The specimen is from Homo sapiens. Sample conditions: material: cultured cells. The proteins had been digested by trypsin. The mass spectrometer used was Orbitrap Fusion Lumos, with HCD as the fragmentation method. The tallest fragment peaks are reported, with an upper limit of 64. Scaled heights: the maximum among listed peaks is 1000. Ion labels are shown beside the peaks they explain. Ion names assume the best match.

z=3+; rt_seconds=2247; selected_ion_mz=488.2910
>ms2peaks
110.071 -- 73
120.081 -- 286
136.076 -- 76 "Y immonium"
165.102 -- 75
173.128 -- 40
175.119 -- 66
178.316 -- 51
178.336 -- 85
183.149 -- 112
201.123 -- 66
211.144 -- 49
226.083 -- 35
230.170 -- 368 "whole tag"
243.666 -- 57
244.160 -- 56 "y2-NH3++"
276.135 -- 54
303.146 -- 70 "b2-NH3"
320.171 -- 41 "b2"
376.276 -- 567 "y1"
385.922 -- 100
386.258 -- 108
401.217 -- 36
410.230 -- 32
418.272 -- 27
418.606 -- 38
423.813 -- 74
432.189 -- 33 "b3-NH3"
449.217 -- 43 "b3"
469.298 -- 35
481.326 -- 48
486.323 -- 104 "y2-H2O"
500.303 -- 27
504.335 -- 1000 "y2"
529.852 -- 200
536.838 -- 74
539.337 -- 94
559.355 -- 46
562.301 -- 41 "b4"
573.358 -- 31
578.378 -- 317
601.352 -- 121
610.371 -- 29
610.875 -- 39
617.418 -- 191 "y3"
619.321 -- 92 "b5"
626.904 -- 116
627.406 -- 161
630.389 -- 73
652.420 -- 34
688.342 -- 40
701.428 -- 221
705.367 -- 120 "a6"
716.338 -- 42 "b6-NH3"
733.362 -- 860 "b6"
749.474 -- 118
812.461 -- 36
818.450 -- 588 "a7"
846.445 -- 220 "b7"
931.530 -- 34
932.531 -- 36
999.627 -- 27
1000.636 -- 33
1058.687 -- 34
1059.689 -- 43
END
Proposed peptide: YRELGNIIQK[+229.1629]
Confidence: 99%
PTMs: a TMT 6/10/11-plex tag on K10
Molecular formula: C63[13C]4H112N17[15N]O18
Theoretical neutral mass: 1461.8507 Da
Error: +0.4 ppm
Intensity explained: 56%
Bonds covered: 8 of 9
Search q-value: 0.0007
From protein: Methionine aminopeptidase 1 (METAP1, P53582)
Residues: 269-278
Organism: Homo sapiens
Precursor neutral mass: 1461.851 Da